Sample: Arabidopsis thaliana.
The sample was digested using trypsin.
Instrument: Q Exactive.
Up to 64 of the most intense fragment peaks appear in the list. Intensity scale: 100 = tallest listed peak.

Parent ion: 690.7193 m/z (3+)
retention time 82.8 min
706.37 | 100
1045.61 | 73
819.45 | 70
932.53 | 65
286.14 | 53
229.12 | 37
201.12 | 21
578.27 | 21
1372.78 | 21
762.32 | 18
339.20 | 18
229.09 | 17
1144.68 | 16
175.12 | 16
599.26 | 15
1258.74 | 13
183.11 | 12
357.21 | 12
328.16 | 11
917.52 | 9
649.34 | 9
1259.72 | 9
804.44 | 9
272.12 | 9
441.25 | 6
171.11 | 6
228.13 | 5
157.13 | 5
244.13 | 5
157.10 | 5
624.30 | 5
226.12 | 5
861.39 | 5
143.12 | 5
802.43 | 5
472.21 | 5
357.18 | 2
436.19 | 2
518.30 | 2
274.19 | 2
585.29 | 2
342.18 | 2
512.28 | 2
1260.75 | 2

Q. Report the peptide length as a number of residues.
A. It has 19 residues.

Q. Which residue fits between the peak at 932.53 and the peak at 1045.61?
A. The observed gap, 113.08, agrees with the residue mass of leucine or isoleucine (L/I), 113.08.

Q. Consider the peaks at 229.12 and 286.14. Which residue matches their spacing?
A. The gap is 57.02, which matches glycine (G), residue mass 57.02.

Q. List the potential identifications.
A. IDGVEALNNVLLIGMTNRK
Reliability: near certain

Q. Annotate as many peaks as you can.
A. 143.12 [int(IG-CO)], 157.10 [int(GV)], 171.11 [int(IG)], 201.12 [a2], 228.13 [int(LN)], 229.09 [int(NN)], 229.12 [b2], 272.12 [int(DGV)], 286.14 [b3], 328.16 [int(NNV)], 342.18 [int(LNN)], 357.18 [int(GVEA)], 441.25 [int(LNNV)], 518.30 [y4], 585.29 [b6], 649.34 [y5], 706.37 [y6], 802.43 [y7-NH3], 819.45 [y7], 932.53 [y8], 1045.61 [y9], 1144.68 [y10], 1258.74 [y11], 1372.78 [y12]